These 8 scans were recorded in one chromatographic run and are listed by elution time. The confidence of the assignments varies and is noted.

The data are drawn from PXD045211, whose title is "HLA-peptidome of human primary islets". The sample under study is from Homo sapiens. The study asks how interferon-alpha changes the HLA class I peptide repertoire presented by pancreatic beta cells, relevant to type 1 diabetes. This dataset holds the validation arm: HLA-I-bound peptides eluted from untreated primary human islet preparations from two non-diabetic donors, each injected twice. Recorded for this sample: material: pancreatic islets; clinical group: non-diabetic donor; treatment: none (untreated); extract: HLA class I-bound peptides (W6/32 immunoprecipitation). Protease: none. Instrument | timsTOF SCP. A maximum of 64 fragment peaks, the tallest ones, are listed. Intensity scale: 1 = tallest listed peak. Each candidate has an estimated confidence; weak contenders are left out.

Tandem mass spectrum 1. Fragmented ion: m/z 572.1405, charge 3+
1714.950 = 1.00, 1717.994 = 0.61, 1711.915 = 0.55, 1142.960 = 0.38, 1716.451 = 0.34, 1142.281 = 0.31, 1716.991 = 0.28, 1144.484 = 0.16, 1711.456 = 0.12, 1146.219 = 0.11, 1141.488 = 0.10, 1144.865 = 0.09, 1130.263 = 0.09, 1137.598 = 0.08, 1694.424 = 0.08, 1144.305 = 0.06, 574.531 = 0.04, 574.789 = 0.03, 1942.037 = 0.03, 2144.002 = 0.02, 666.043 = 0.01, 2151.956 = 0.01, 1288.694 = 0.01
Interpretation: no peptide assigned

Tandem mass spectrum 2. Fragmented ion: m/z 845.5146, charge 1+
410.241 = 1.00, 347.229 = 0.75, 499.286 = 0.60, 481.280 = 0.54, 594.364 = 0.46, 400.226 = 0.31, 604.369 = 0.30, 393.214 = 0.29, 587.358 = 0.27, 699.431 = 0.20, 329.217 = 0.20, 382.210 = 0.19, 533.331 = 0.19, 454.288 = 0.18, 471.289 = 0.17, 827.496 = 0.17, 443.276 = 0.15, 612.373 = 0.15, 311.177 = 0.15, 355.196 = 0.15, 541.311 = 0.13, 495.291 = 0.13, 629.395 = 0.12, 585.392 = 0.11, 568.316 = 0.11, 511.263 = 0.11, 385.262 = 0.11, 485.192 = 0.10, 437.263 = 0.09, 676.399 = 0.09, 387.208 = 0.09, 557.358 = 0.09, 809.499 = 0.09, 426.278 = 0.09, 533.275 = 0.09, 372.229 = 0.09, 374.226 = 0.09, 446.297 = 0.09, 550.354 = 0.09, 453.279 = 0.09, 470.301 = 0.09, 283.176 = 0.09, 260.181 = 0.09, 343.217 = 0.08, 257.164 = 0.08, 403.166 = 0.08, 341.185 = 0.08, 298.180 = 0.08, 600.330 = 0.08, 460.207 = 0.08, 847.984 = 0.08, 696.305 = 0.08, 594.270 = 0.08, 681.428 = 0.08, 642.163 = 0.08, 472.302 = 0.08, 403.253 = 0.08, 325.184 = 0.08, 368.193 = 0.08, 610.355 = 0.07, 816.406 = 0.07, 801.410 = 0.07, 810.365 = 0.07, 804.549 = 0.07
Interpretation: GLAASVISK [secure, 98%]
Modifications: none
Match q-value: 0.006
Stretches of unproven order: G1-A3, S8-K9
Peak labels: y3 at 347.229; y4 at 446.297; y5 at 533.331; y6 at 604.369; b5 at 400.226; b6 at 499.286; b7 at 612.373; y3-H2O at 329.217; b5-H2O at 382.210; b6-H2O at 481.280; b7-H2O at 594.364; a5 at 372.229; a6 at 471.289; precursor-H2O at 827.496

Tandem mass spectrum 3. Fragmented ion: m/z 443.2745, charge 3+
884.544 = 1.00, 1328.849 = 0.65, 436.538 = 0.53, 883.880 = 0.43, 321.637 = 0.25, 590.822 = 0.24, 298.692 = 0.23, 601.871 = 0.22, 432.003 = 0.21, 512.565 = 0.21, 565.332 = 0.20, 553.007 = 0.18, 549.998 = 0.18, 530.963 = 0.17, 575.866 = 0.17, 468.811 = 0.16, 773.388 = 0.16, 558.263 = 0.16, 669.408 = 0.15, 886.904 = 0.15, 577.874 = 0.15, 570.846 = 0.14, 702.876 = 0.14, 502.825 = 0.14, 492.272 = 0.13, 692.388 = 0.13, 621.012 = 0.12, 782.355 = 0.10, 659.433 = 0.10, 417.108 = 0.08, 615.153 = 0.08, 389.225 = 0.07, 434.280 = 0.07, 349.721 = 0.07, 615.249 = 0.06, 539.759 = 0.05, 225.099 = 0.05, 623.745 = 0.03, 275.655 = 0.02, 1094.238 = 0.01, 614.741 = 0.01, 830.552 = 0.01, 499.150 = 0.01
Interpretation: no confident match

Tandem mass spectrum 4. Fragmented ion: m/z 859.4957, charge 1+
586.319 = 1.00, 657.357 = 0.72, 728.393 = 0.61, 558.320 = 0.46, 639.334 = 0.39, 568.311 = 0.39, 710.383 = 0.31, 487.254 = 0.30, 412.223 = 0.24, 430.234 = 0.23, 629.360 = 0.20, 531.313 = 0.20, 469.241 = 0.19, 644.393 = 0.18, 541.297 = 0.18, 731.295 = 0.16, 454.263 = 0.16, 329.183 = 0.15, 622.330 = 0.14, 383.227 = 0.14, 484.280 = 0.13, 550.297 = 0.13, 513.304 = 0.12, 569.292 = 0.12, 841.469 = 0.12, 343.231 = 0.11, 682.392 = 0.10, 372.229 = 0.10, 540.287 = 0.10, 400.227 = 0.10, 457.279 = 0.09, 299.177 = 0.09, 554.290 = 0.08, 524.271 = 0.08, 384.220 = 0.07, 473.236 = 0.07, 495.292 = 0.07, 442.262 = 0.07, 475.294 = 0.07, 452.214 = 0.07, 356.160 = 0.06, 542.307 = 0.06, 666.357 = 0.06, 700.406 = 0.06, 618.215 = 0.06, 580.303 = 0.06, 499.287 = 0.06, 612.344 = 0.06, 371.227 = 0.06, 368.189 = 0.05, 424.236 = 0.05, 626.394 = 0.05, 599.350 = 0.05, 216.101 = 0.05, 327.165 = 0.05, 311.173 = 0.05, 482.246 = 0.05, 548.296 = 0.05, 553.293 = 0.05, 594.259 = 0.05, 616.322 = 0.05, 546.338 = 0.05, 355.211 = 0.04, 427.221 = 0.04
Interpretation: SQLTGVAAI [secure, 98%]
Modifications: none
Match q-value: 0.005
Stretches of unproven order: S1-Q2
Peak labels: y6 at 531.313; y7 at 644.393; b2 at 216.101; b3 at 329.183; b4 at 430.234; b5 at 487.254; b6 at 586.319; b7 at 657.357; b8 at 728.393; y6-H2O at 513.304; y7-H2O at 626.394; b4-H2O at 412.223; b5-H2O at 469.241; b6-H2O at 568.311; b6-NH3 at 569.292; b8-H2O at 710.383; a6 at 558.320; a7 at 629.360; a8 at 700.406; precursor-H2O at 841.469; int(GVAA) at 299.177; int(LTGV) at 371.227

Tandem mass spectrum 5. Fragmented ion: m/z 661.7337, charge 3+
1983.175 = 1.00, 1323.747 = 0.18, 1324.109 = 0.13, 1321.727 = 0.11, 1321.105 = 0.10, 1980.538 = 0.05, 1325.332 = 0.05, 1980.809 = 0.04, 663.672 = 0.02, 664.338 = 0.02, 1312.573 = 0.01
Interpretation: no reliable match

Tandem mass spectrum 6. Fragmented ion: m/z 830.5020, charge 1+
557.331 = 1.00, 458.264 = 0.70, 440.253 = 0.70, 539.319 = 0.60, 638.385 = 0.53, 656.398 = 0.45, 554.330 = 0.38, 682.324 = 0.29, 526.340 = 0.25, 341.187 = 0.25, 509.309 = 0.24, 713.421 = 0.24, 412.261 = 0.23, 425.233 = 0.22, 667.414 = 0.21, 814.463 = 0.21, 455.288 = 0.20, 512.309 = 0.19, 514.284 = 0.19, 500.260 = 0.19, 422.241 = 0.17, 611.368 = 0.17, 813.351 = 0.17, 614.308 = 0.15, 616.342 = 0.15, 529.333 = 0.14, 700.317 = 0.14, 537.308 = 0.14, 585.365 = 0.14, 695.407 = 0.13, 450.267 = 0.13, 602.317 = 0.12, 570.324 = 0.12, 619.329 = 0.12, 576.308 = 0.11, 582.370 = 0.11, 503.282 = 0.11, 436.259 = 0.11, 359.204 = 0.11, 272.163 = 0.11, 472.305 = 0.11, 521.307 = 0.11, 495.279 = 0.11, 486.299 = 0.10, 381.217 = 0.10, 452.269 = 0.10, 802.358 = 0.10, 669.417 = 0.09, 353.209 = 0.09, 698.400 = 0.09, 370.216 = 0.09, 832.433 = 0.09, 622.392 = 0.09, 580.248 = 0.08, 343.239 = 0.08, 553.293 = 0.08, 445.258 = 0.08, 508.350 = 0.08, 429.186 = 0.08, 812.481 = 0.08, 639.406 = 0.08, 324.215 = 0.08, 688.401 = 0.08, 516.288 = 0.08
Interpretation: SLASVVVGV [probable, 95%]
Modifications: none
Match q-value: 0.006
Stretches of unproven order: S1-A3
Peak labels: y5 at 472.305; b3 at 272.163; b5 at 458.264; b6 at 557.331; b7 at 656.398; b8 at 713.421; b4-H2O at 341.187; b5-H2O at 440.253; b6-H2O at 539.319; b7-H2O at 638.385; b8-H2O at 695.407; a6 at 529.333; precursor-H2O at 812.481

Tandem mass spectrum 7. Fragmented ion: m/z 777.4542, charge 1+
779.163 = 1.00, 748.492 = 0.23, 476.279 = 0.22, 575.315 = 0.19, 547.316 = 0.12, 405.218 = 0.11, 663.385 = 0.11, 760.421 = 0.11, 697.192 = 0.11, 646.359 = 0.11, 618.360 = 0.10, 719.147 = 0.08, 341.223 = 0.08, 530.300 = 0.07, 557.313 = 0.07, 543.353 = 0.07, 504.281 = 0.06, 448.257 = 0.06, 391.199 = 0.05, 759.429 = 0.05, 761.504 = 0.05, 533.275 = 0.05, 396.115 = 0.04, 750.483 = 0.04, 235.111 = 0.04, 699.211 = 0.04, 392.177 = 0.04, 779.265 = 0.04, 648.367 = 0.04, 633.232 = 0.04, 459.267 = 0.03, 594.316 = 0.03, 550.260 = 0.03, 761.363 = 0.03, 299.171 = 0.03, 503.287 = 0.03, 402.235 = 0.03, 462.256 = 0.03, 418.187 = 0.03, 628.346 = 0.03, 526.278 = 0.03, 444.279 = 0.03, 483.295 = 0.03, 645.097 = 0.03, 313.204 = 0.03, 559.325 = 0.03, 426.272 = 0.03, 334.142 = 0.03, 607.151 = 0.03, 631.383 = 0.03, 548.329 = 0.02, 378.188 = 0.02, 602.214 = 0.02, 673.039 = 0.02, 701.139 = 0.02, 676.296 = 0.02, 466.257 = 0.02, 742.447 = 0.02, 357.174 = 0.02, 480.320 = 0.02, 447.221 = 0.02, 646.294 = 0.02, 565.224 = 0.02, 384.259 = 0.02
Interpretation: YAVGLAAL [uncertain, 60%] / AYLGVAAL [outside chance, 35%]
The evidence is split between these peptides.
Peak labels, taking the likeliest candidate: y5 at 444.279; y6 at 543.353; b2 at 235.111; b4 at 391.199; b5 at 504.281; b6 at 575.315; b7 at 646.359; b6-H2O at 557.313; b7-H2O at 628.346; a7 at 618.360; precursor-H2O at 759.429; precursor-NH3 at 760.421

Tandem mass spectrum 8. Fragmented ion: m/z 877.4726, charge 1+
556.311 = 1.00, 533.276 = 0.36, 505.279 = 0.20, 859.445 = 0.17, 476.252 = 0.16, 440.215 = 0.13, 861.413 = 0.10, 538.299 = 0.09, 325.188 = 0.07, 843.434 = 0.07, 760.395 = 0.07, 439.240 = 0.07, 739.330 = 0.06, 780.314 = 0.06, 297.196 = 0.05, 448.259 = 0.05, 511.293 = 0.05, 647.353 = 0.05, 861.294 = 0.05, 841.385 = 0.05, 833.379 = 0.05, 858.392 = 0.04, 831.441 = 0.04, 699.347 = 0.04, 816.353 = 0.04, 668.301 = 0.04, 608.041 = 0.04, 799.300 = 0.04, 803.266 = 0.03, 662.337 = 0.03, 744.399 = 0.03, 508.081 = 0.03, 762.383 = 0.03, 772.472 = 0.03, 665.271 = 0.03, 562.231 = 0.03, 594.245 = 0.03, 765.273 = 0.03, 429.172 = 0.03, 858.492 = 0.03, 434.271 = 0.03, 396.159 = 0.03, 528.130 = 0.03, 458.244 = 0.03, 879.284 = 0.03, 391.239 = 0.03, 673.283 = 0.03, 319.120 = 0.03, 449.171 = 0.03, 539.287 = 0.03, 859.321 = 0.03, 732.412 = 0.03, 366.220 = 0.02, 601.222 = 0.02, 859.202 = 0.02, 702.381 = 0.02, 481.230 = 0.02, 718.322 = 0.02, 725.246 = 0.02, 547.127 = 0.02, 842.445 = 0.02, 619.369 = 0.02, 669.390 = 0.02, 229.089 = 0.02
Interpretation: [Gln->pyro-Glu]-QPIPGGLNV [probable, 90%]
Modifications: cyclisation to pyroglutamate on the N-terminus
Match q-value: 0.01
Stretches of unproven order: Q1-P2, P4-G5, L7-N8
Peak labels: y6 at 556.311; y7 at 669.390; b5 at 476.252; b6 at 533.276; b8 at 760.395; y6-NH3 at 539.287; b5-H2O at 458.244; a5 at 448.259; a6 at 505.279; a8 at 732.412; int(IPGG) at 325.188